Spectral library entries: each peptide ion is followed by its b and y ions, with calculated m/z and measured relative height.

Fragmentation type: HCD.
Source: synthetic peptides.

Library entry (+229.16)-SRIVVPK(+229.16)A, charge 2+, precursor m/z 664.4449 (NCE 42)
317.202[10] [b1]
441.292[2] [b6^2]
447.313[8] [y2]
473.303[30] [b2]
506.347[2] [y7^2]
544.366[100] [y3]
586.387[16] [b3]
619.921[12] [b7^2]
643.434[37] [y4]
685.456[13] [b4]
742.502[14] [y5]
784.524[16] [b5]
855.586[7] [y6]
881.577[3] [b6]

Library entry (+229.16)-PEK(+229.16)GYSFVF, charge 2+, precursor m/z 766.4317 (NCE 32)
166.086[2] [y1]
265.155[3] [y2]
435.776[3] [b4^2]
456.266[6] [b2]
517.308[15] [b5^2]
560.824[40] [b6^2]
634.358[100] [b7^2]
683.892[97] [b8^2]
813.523[2] [b3]
870.545[1] [b4]
1033.608[3] [b5]
1076.598[5] [y7]
1120.640[3] [b6]
1267.709[4] [b7]

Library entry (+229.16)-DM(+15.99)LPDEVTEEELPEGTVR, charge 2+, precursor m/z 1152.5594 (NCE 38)
175.119[35] [y1]
274.187[7] [y2]
345.197[100] [b1]
375.235[3] [y3]
432.257[57] [y4]
492.233[44] [b2]
605.317[21] [b3]
658.352[37] [y6]
771.436[37] [y7]
817.396[9] [b5]
900.479[16] [y8]
946.439[7] [b6]
1029.521[17] [y9]
1045.507[6] [b7]
1146.555[2] [b8]
1158.564[8] [y10]
1259.611[12] [y11]
1358.680[10] [y12]
1487.722[18] [y13]
1533.683[2] [b11]
1602.749[3] [y14]
1699.802[21] [y15]

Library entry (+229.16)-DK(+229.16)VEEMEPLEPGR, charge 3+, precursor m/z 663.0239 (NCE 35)
175.119[88] [y1]
232.140[4] [y2]
329.193[100] [y3]
334.690[6] [y6^2]
345.197[56] [b1]
351.731[10] [b2^2]
401.265[9] [b3^2]
458.236[5] [y4]
465.787[25] [b4^2]
530.308[43] [b5^2]
571.320[7] [y5]
595.828[32] [b6^2]
660.349[83] [b7^2]
668.373[50] [y6]
708.876[26] [b8^2]
765.418[16] [b9^2]
797.415[4] [y7]
821.937[16] [y12^2]
829.939[16] [b10^2]
906.976[15] [b12^2]
928.456[7] [y8]
1057.498[6] [y9]
1186.541[7] [y10]
1319.692[5] [b7]